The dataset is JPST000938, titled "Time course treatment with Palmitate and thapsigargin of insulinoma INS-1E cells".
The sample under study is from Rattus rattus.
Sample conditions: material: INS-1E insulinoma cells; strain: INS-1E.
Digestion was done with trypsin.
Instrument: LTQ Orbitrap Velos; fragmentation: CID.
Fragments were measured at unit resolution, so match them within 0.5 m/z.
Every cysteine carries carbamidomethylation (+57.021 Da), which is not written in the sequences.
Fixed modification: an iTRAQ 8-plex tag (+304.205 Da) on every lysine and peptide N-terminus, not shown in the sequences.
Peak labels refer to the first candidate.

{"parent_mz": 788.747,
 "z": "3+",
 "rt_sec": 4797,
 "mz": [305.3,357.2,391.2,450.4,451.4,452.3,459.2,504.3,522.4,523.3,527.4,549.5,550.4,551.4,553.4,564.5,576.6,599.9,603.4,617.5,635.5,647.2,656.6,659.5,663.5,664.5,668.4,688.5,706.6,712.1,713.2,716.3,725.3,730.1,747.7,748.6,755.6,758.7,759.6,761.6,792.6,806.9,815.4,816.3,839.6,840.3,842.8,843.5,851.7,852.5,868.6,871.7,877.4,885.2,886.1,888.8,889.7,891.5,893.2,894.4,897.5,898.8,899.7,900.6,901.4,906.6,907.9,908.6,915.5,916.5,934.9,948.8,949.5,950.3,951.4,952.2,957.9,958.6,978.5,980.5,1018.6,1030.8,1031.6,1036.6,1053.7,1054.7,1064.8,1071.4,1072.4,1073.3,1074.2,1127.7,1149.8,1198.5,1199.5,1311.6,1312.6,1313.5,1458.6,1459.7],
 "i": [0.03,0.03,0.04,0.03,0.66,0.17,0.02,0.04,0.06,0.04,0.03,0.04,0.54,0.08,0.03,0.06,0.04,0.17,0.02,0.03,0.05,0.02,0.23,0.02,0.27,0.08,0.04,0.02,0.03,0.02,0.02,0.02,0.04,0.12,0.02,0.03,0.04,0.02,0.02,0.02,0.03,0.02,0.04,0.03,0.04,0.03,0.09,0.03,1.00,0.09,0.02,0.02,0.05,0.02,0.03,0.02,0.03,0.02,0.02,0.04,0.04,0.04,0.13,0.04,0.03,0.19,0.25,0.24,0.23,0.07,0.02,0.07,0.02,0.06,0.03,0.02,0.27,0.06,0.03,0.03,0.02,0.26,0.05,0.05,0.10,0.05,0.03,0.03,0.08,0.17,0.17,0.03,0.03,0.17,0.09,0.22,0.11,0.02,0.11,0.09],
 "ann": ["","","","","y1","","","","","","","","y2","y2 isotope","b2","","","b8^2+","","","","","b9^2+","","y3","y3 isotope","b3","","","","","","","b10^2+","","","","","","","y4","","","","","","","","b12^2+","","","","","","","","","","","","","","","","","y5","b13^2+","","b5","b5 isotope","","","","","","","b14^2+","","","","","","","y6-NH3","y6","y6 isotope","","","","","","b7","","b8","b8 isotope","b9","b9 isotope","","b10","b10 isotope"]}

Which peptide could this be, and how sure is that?
* FTDSCPDALFNELVK, very high